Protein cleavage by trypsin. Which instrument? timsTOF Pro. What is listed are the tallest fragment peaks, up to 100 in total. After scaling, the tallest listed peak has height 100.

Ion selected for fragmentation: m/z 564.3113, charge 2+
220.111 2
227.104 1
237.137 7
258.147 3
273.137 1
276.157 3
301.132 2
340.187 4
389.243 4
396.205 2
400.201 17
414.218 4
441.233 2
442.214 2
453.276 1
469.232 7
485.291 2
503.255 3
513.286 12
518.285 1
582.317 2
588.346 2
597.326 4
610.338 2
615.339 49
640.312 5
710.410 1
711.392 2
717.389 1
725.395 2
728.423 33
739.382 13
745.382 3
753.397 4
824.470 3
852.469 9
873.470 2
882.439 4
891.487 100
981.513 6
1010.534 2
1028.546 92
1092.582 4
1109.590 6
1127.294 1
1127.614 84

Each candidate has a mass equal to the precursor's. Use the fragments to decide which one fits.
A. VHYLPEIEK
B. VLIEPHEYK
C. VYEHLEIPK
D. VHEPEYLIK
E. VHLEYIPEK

Result: A, VHYLPEIEK. Ion matches (b and y): 14 for A, 2 for B, 2 for C, 4 for D and 6 for E.

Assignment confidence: 0.99
Peaks accounted for: 227.104 int(PE) | 237.137 b2 | 258.147 y2-H2O | 273.137 int(HY-CO) | 276.157 y2 | 301.132 int(HY) | 340.187 int(LPE) | 389.243 y3 | 400.201 b3 | 414.218 int(HYL) | 453.276 int(LPEI) | 469.232 int(PEIE) | 485.291 a4 | 503.255 int(YLPE) | 513.286 b4 | 518.285 y4 | 597.326 y5-H2O | 610.338 b5 | 615.339 y5 | 710.410 y6-H2O | 711.392 y6-NH3 | 728.423 y6 | 739.382 b6 | 824.470 a7 | 852.469 b7 | 873.470 y7-H2O | 891.487 y7 | 981.513 b8 | 1010.534 y8-H2O | 1028.546 y8 | 1127.614 parent